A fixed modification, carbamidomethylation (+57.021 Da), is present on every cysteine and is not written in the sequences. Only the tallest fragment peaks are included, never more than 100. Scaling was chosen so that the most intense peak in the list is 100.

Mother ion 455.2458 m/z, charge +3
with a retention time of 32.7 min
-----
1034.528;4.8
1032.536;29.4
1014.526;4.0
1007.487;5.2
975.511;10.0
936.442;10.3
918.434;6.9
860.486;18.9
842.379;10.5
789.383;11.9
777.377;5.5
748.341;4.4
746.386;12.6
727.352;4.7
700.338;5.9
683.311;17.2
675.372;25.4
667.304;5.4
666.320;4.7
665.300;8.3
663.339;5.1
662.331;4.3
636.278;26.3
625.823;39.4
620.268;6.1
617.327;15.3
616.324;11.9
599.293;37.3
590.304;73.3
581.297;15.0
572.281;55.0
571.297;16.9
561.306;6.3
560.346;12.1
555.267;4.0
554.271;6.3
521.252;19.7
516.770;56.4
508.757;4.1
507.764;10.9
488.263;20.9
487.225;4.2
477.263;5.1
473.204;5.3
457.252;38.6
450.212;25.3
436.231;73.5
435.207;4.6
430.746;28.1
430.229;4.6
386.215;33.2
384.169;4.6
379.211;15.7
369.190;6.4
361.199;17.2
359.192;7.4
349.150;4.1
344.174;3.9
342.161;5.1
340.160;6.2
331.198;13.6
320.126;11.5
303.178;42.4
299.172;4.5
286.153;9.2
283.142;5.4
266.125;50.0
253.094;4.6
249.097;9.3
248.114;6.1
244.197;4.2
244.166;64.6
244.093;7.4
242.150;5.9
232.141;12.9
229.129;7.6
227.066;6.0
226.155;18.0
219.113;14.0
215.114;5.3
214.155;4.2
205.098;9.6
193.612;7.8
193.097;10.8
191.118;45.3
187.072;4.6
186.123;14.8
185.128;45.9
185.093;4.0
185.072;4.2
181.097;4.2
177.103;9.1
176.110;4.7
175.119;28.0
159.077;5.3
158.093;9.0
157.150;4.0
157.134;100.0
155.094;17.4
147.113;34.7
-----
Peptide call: LAFGDGKDKTSPK (very high)
PTMs: none; Calculated mass: 1362.7143 Da; Precursor error: +0.9 ppm; Backbone bonds with an ion: 10 of 12; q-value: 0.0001; Observed mass: 1362.716 Da
Interpreted peaks: {"147.113": "y1", "157.134": "a2", "185.128": "b2", "226.155": "y2-H2O", "244.166": "y2", "320.126": "FGD internal", "331.198": "y3", "430.746": "y8++", "488.263": "y9++", "507.764": "y10-H2O++", "508.757": "b10-NH3++", "516.770": "y10++", "560.346": "y5", "581.297": "y11-H2O++", "590.304": "y11++", "625.823": "y12++", "675.372": "y6", "860.486": "y8", "975.511": "y9", "1014.526": "y10-H2O", "1032.536": "y10"}
Probable co-eluting peptide: HQLGYQDAM[Oxidation]AGR [z=3] - y1 175.119, y2 232.141, b2 266.125, y3 303.178, b3 379.211, b4 436.231, y4 450.212, y5 521.252, b5 599.293, y6 636.278, b6 727.352, b7 842.379

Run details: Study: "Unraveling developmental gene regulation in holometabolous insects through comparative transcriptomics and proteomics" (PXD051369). The sample was obtained from Bombyx mori. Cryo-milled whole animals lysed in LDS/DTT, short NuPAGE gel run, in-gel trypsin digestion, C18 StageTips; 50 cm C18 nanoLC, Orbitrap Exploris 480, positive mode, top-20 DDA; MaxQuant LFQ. Sample conditions: material: whole animal; time: egg, freshly laid (white); stage: egg. The peptides result from digestion with trypsin. Precursors were fragmented using HCD; instrument: Orbitrap Exploris 480.